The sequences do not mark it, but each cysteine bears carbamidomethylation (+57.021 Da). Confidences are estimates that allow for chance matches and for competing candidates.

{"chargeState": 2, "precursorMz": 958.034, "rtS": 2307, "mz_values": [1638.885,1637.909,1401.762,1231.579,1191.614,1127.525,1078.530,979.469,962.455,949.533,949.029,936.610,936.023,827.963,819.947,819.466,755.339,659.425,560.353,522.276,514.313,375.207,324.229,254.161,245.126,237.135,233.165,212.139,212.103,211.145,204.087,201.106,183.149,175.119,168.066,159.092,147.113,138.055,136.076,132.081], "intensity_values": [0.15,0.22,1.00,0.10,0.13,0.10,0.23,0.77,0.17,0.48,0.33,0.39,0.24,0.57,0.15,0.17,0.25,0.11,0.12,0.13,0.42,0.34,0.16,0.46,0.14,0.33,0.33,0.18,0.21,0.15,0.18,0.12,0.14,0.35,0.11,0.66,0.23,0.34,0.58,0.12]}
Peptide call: FIPRPLLVPLMGMTSSR
Match confidence: 0.90
Lower-ranked matches: none in contention
Elemental formula: C87H147N23O21S2
Bonds covered: 6 of 16
Precursor neutral mass: 1914.053 Da
Labelled peaks: 175.119 y(1); 183.149 IP-CO internal; 211.145 IP internal; 233.165 a(2); 245.126 y(2)-NH3; 254.161 PR internal; 324.229 PLL internal; 514.313 b(4); 827.963 y(15)²⁺; 936.610 b(8); 949.029 prec-H2O²⁺; 949.533 prec-NH3²⁺; 962.455 y(9)-NH3; 979.469 y(9); 1078.530 y(10); 1191.614 y(11); 1401.762 y(13); 1637.909 y(15)-NH3

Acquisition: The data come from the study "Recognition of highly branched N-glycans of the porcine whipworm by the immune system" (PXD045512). Source species: Trichuris suis. Digest: trypsin. MS/MS acquired on Q Exactive.